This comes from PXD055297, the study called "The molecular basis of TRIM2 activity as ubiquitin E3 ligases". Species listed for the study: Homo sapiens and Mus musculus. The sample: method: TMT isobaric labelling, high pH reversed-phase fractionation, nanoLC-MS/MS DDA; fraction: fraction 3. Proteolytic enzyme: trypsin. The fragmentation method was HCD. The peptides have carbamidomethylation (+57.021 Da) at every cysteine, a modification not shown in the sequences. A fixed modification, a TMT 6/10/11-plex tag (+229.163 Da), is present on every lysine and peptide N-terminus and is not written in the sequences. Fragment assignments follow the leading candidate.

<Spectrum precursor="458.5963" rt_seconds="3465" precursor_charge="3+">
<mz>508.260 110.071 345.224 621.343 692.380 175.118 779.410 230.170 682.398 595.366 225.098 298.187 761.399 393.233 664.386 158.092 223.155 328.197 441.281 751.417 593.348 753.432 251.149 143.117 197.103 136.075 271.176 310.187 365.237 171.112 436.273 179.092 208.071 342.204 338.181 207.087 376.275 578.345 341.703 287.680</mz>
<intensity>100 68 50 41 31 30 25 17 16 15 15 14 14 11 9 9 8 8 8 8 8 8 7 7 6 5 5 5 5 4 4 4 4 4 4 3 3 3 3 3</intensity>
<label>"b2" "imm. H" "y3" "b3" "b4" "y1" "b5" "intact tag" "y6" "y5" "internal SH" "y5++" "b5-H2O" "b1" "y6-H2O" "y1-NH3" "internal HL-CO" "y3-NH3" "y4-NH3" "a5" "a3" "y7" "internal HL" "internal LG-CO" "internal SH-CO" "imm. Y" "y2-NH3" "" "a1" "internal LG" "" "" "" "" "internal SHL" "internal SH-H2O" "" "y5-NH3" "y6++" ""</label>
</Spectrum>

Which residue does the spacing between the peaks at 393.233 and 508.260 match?
Difference 115.027, in line with aspartate (D) (residue mass 115.027).

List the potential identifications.
1) YDLASHLGIR | 0.99

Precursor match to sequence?
The computed m/z is 458.5961; the error is therefore +0.4 ppm.